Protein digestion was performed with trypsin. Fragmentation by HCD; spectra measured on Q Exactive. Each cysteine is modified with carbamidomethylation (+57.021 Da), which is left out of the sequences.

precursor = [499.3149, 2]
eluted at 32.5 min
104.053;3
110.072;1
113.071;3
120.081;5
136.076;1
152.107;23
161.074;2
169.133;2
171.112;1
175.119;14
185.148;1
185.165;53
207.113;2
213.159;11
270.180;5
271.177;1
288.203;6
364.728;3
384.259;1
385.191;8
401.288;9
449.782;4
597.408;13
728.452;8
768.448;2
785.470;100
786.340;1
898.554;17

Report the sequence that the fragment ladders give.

The precursor appears at m/z 499.3149 with charge 2+; its neutral mass is 996.615 Da.

y ions: C-terminus first, starting mass water plus a proton (19.018):
y1 175.119: +156.101 = R
y2 288.203: +113.084 = L/I
y3 401.288: +113.085 = L/I
y(n) 597.408: +196.120 = a mass that would fit P + V
y(n) 728.452: +131.044 = M
y(n) 785.470: +57.018 = G
y(n) 898.554: +113.084 = L/I
Gap between the last y ion and the whole peptide (MH+): 99.07 = V

b series, read from the N-terminus, starting from a proton (1.007):
b2 213.159: +212.152 = a mass that would fit L/I + V
b3 270.180: +57.021 = G

What the steps support is VLGM<196.120>LLR; they leave the rest open. Read L as L or I.

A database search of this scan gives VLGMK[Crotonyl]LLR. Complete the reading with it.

196.120 = K[Crotonyl] (calculated 196.121)
Its calculated mass is 996.615 Da, and the precursor gives 996.615.

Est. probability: 99%
Peak labels: 104.053 (immonium M); 171.112 (internal-LG); 175.119 (y1); 185.165 (a2); 213.159 (b2); 270.180 (b3); 271.177 (y2-NH3); 288.203 (y2); 364.728 (y5++); 384.259 (y3-NH3); 385.191 (internal-GMK[Crotonyl]); 401.288 (y3); 449.782 (y7++); 597.408 (y4); 728.452 (y5); 768.448 (y6-NH3); 785.470 (y6); 898.554 (y7)